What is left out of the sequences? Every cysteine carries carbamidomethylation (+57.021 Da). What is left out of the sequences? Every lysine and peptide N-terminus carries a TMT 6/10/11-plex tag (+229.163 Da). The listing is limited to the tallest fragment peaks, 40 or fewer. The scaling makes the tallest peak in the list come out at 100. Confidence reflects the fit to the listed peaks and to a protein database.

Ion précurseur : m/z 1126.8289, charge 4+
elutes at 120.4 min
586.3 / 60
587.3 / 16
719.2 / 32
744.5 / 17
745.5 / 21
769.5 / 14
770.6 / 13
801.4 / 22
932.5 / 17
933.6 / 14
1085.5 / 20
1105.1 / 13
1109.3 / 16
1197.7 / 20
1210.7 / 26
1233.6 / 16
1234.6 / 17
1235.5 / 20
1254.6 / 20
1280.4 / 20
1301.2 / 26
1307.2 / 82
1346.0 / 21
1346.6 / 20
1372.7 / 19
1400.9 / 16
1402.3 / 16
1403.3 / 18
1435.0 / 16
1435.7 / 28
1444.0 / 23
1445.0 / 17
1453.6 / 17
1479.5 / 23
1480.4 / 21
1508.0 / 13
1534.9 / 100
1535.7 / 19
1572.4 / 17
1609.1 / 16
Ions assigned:
y5: 586.3
y7 +GT: 744.5
y8 +G: 801.4
y29++: 1508.0
b5: 769.5
b6 +Y: 932.5
b8 +N(+0.98)W: 1233.6
b11++ +QGA: 745.5
b23++: 1346.0
b24++ +L: 1402.3
b28++: 1609.1
y22-H2O++: 1105.1
b22-H2O++: 1280.4
y28++ or b25-H2O++: 1444.0
y5 13C: 587.3
Peptide candidates:
* QGQIIYN(+0.98)WQGAQSTQDEVAASAILTAQLDEELGGTPVQSR with an M+1 precursor | toss-up
* QGQIIYNWQGAQSTQ(+0.98)DEVAASAILTAQLDEELGGTPVQSR with an M+1 precursor | long shot

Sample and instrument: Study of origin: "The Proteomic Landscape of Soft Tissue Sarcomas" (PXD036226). This sample is of Homo sapiens origin. Recorded for this sample: material: formalin-fixed paraffin-embedded tumour tissue; clinical group: soft tissue sarcoma; mixed: 10 sarcoma patient samples plus pooled reference; fraction: high-pH fraction 04. Proteins were digested with trypsin. MS/MS on Orbitrap Fusion Lumos, fragmentation by CID. Low-resolution MS/MS; allow 0.5 m/z on fragment masses.